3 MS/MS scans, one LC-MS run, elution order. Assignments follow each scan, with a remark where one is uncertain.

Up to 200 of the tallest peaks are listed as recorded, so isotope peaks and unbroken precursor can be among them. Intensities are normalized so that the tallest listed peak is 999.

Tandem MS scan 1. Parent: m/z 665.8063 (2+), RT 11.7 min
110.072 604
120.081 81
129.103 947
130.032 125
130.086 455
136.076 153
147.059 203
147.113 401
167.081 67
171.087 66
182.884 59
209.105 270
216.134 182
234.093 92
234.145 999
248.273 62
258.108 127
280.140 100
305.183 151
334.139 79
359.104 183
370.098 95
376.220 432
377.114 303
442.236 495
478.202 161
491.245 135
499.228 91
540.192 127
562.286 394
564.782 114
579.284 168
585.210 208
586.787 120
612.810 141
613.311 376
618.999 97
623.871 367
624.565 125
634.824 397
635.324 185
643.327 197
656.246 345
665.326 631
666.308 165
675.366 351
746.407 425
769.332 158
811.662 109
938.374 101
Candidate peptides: no peptide assigned

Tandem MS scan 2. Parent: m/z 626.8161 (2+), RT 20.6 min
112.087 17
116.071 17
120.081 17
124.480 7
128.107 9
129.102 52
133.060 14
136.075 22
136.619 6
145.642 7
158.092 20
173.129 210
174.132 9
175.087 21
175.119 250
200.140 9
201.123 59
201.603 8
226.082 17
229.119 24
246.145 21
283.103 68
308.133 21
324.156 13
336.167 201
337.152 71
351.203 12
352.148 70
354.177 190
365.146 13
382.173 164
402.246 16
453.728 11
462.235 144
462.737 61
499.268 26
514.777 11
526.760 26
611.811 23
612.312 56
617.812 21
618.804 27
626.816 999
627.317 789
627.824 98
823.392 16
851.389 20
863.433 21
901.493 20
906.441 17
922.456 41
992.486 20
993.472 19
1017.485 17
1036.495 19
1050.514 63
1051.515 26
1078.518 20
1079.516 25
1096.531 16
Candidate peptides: no reliable match

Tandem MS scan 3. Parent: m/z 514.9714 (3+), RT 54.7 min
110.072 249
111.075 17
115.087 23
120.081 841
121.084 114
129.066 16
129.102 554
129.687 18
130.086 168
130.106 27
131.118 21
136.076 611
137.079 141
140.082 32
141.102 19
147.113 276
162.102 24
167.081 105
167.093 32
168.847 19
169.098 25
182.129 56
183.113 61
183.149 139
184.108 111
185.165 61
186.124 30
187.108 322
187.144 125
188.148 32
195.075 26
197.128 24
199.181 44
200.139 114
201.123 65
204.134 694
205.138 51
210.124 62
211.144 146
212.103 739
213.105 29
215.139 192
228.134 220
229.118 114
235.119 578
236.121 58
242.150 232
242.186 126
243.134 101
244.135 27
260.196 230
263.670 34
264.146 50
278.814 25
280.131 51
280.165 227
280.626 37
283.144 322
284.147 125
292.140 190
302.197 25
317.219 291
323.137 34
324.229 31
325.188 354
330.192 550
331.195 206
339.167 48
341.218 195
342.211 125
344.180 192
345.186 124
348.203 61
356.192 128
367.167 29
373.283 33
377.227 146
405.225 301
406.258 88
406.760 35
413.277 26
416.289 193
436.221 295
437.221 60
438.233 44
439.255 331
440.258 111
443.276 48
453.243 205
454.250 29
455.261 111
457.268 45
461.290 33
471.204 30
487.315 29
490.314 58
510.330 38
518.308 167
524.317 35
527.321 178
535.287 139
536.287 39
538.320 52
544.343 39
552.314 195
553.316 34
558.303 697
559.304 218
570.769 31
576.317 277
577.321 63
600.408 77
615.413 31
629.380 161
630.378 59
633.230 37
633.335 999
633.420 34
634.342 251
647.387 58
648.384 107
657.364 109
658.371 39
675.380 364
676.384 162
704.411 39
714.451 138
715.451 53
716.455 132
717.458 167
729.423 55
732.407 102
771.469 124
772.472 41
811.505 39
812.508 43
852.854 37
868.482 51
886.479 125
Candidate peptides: no peptide assigned

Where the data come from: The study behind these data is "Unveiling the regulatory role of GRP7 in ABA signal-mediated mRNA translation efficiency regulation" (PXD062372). Sample: Arabidopsis thaliana. Proteins were cut into peptides with trypsin. The experiment used HCD for fragmentation.